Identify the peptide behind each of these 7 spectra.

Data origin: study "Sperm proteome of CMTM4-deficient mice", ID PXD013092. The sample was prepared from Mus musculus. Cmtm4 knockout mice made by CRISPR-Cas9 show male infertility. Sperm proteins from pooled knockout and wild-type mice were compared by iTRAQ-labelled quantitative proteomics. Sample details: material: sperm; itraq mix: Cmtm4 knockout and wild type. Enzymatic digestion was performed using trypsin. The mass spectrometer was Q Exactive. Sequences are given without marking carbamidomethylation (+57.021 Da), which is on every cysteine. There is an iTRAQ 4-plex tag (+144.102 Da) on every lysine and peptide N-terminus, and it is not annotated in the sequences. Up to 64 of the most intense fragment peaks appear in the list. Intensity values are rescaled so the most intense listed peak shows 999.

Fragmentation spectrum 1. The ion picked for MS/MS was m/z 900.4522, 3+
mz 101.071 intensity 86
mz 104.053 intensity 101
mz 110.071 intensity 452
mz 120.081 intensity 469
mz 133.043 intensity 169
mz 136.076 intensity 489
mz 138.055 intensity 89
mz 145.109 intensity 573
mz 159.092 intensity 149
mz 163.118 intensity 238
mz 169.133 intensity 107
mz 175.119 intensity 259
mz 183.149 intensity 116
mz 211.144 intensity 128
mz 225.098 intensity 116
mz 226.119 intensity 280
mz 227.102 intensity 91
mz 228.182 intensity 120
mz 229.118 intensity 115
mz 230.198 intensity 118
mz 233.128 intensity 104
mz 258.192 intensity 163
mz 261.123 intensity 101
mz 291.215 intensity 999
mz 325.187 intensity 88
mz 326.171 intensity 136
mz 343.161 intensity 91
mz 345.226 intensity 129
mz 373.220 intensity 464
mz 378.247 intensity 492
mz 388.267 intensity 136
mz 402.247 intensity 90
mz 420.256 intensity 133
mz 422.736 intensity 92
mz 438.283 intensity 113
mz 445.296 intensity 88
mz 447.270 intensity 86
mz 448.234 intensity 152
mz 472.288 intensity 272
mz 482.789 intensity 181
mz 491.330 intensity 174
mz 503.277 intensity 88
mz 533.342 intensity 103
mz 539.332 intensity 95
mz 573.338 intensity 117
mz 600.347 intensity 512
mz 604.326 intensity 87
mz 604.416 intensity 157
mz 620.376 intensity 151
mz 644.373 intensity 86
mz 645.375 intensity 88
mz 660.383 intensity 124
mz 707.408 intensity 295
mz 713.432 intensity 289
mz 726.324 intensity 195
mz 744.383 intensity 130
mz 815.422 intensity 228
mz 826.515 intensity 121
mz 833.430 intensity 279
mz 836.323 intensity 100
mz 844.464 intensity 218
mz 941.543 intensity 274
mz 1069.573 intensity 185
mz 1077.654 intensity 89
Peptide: IDVQLLDFSMCYPQHSSLEK at M+1, firm
Fragment matches:
  101.071 Imm-Q
  104.053 Imm-M
  110.071 Imm-H
  120.081 Imm-F
  133.043 Imm-C(cam)
  136.076 Imm-Y
  145.109 intact tag
  225.098 int. HS
  226.119 int. PQ
  229.118 int. LD
  230.198 a1
  233.128 int. YP-CO
  258.192 b1
  261.123 int. YP
  291.215 y1
  343.161 int. DVQ
  345.226 a2
  373.220 b2
  402.247 y2-H2O
  420.256 y2
  422.736 y6^2
  472.288 b3
  533.342 y3
  600.347 b4
  620.376 y4
  707.408 y5
  713.432 b5
  826.515 b6
  844.464 y6
  941.543 b7
  1069.573 y8

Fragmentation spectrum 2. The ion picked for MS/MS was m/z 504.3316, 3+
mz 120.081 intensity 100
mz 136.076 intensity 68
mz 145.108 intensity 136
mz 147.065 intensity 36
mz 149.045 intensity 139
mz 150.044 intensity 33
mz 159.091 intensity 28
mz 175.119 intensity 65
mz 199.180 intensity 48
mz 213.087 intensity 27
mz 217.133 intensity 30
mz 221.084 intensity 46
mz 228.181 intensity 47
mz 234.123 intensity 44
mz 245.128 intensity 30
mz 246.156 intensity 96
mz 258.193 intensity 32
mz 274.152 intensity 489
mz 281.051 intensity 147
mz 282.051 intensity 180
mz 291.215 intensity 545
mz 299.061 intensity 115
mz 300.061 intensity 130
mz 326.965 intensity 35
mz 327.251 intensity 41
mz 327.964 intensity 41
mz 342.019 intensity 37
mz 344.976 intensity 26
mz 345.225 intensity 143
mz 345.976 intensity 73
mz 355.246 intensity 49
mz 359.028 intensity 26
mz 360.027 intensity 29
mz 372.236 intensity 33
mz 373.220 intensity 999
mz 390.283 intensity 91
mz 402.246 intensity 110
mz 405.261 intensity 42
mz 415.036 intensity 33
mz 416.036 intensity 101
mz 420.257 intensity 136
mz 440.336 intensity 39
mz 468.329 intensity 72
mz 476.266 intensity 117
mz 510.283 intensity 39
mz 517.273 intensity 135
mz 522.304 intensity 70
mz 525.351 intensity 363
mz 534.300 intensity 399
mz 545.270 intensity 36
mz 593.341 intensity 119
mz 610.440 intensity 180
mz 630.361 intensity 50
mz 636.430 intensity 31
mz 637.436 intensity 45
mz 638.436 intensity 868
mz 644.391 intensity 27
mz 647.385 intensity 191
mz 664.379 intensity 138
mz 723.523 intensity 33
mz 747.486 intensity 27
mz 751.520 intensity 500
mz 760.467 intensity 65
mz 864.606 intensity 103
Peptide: PLLGLILLNEK, firm
Fragment matches:
  145.108 intact tag
  291.215 y1
  327.251 a2
  355.246 b2
  402.246 y2-H2O
  420.257 y2
  440.336 a3
  468.329 b3
  517.273 y3-NH3
  525.351 b4
  534.300 y3
  610.440 a5
  630.361 y4-NH3
  638.436 b5
  647.385 y4
  723.523 a6
  751.520 b6
  760.467 y5
  864.606 b7

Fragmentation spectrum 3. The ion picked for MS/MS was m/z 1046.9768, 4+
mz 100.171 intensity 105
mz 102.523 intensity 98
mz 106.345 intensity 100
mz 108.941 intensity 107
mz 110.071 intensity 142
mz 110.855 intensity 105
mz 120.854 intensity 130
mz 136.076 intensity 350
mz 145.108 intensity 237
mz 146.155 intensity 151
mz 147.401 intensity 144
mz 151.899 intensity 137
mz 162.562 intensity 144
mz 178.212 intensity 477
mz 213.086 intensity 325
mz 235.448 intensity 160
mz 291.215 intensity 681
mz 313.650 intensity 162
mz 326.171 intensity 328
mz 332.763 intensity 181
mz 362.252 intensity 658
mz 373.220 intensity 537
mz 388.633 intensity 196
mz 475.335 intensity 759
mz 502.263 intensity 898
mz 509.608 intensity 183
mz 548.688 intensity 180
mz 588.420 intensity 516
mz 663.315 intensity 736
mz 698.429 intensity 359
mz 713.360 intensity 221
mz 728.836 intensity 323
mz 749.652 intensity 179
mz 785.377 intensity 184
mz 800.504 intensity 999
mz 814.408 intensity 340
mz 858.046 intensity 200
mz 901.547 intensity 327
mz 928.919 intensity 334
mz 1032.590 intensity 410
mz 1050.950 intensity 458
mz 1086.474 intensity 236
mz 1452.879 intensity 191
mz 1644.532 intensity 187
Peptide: IDEPNTPYHNMIGDDEDAYSDSEGNEVMTPDILAK at M+1, good
Fragment matches:
  110.071 Imm-H
  136.076 Imm-Y
  145.108 intact tag
  213.086 int. PD
  291.215 y1
  326.171 int. PDI
  362.252 y2
  373.220 b2
  475.335 y3
  502.263 b3
  588.420 y4
  663.315 b10^2
  713.360 b5
  728.836 b11^2
  785.377 b12^2
  800.504 y6
  814.408 b6
  901.547 y7
  928.919 b15^2
  1032.590 y8
  1050.950 b17^2
  1086.474 b18^2

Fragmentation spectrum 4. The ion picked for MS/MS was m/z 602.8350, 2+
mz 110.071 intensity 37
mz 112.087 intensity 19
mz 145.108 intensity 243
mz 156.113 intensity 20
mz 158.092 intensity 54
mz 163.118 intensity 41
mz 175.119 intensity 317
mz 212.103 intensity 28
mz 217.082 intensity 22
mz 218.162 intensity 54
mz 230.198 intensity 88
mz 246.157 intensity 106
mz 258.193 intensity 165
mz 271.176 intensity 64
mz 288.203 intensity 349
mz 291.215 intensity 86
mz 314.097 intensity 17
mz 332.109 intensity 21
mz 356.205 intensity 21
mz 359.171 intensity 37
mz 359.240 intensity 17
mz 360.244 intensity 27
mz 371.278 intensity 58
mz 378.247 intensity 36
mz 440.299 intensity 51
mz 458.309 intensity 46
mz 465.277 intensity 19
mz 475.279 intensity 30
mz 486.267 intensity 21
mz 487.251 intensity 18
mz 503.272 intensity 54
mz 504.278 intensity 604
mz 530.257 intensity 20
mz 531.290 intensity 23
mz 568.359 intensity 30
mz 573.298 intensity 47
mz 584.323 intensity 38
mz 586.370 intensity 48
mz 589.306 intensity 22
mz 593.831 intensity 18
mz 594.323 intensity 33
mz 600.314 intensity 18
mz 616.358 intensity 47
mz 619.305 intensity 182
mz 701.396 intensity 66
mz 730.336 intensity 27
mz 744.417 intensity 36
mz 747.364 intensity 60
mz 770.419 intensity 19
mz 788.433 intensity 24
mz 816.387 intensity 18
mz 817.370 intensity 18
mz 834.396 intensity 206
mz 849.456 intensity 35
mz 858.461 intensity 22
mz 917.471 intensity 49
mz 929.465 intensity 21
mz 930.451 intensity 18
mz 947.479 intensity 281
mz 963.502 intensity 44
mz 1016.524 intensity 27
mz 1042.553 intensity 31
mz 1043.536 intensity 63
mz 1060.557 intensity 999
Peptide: LLSQN(deam)SEIR, firm
Fragment matches:
  112.087 Imm-R-NH3
  145.108 intact tag
  158.092 y1-NH3
  175.119 y1
  217.082 int. SE
  230.198 a1
  258.193 b1
  271.176 y2-NH3
  288.203 y2
  314.097 int. N(deam)SE-H2O
  332.109 int. N(deam)SE
  371.278 b2
  440.299 b3-H2O
  458.309 b3
  486.267 y4-H2O
  487.251 y4-NH3
  504.278 y4
  568.359 b4-H2O
  586.370 b4
  593.831 precursor-H2O^2
  594.323 precursor-NH3^2
  619.305 y5
  701.396 b5
  730.336 y6-NH3
  747.364 y6
  770.419 b6-H2O
  788.433 b6
  816.387 y7-H2O
  817.370 y7-NH3
  834.396 y7
  917.471 b7
  929.465 y8-H2O
  930.451 y8-NH3
  947.479 y8

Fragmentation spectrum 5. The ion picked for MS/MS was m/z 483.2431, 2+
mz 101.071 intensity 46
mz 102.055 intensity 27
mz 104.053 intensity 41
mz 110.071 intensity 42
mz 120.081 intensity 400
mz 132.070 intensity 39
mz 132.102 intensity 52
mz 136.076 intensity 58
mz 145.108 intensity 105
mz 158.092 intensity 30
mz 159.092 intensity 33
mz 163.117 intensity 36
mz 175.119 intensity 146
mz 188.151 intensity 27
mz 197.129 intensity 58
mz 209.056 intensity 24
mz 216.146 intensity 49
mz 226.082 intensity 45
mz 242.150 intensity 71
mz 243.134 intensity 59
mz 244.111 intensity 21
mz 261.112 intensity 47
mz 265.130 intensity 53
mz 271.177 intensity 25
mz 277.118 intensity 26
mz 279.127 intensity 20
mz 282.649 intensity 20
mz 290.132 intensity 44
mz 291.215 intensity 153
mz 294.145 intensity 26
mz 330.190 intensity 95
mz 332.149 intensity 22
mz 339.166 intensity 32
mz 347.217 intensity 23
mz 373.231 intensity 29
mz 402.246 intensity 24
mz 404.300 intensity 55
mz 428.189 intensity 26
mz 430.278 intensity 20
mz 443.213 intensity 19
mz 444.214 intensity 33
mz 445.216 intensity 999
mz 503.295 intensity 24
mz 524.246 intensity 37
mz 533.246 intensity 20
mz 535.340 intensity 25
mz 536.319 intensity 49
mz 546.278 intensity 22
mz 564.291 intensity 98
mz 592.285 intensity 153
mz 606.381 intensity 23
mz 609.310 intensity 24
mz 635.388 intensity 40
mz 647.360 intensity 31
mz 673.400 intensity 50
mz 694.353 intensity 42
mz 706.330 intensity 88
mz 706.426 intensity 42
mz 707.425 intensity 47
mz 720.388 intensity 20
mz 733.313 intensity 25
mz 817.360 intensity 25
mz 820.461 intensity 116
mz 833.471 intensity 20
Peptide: ANDFNQL, firm
Fragment matches:
  101.071 Imm-Q
  120.081 Imm-F
  132.102 y1
  145.108 intact tag
  188.151 a1
  216.146 b1
  242.150 y2-H2O
  243.134 y2-NH3
  330.190 b2
  428.189 b3-NH3
  445.216 b3
  564.291 a4
  592.285 b4
  706.330 b5
  733.313 y6-NH3
  817.360 b6-NH3

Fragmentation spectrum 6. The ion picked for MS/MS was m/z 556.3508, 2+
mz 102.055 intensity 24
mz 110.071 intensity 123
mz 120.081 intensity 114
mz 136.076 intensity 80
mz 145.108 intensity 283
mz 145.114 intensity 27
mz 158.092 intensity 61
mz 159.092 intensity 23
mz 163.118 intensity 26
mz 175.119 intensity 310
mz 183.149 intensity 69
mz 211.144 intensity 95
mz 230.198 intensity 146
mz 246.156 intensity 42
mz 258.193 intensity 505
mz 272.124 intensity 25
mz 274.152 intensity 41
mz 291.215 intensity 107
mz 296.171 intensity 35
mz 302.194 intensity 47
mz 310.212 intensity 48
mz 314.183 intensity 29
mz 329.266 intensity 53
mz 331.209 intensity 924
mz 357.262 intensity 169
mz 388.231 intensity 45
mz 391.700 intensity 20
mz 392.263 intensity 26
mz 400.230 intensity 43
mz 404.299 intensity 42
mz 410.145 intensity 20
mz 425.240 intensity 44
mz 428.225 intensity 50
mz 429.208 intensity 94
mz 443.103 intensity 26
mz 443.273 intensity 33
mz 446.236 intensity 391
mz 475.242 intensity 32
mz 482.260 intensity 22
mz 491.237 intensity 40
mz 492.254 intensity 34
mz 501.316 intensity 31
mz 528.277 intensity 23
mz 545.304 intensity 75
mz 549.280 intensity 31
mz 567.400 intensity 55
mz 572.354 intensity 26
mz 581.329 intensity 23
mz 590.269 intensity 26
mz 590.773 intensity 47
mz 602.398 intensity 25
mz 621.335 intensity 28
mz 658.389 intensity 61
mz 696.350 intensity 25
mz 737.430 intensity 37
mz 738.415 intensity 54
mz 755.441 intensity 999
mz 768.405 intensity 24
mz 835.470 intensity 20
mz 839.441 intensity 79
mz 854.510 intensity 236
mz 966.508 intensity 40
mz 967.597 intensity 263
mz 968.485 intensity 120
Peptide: LVPLVN(deam)GVR, firm
Fragment matches:
  145.108 intact tag
  158.092 y1-NH3
  175.119 y1
  183.149 int. PL-CO
  211.144 int. PL
  230.198 a1
  258.193 b1
  272.124 int. VN(deam)G
  310.212 int. VPL
  314.183 y3-NH3
  329.266 a2
  331.209 y3
  357.262 b2
  425.240 int. PLVN(deam)
  428.225 y4-H2O
  429.208 y4-NH3
  446.236 y4
  482.260 int. PLVN(deam)G
  528.277 y5-NH3
  545.304 y5
  567.400 b4
  581.329 int. PLVN(deam)GV
  658.389 y6
  738.415 y7-NH3
  755.441 y7
  854.510 y8

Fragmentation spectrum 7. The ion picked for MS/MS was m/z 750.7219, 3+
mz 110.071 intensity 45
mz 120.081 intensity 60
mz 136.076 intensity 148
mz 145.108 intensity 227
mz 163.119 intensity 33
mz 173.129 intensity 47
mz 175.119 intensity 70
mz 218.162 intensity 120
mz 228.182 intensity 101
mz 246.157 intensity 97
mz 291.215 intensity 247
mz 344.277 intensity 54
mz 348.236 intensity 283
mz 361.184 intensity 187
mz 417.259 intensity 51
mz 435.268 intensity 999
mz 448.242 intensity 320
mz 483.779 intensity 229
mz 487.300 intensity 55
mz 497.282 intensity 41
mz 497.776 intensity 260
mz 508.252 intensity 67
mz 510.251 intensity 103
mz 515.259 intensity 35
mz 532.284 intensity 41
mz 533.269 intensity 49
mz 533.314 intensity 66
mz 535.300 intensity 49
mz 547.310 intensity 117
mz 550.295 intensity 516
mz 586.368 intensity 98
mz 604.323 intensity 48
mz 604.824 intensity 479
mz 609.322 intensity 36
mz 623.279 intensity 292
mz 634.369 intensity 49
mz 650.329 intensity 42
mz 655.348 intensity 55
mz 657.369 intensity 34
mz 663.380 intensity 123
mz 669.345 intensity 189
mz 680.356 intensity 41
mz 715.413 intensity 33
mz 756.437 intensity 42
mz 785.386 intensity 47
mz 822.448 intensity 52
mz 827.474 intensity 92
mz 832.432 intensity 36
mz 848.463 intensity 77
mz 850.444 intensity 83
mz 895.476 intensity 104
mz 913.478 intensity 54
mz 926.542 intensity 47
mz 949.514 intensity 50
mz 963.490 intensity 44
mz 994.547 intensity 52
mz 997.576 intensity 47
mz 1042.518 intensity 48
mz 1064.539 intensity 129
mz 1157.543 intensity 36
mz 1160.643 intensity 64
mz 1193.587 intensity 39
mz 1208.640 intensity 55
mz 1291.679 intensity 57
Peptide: TDFDKVVDEYSLN(deam)SGK, firm
Fragment matches:
  120.081 Imm-F
  136.076 Imm-Y
  145.108 intact tag
  218.162 a1
  246.157 b1
  291.215 y1
  348.236 y2
  361.184 b2
  417.259 y3-H2O
  435.268 y3
  448.242 b5^2
  487.300 int. DKV
  497.776 b6^2
  508.252 b3
  532.284 y4-H2O
  533.269 y4-NH3
  535.300 int. FDK
  547.310 b7^2
  550.295 y4
  586.368 int. DKVV
  604.824 b8^2
  623.279 b4
  634.369 int. FDKV
  650.329 int. DFDK
  663.380 y5
  669.345 b9^2
  785.386 b11-H2O^2
  895.476 b5
  913.478 y7
  994.547 b6
  1042.518 y8
  1157.543 y9
  1208.640 b8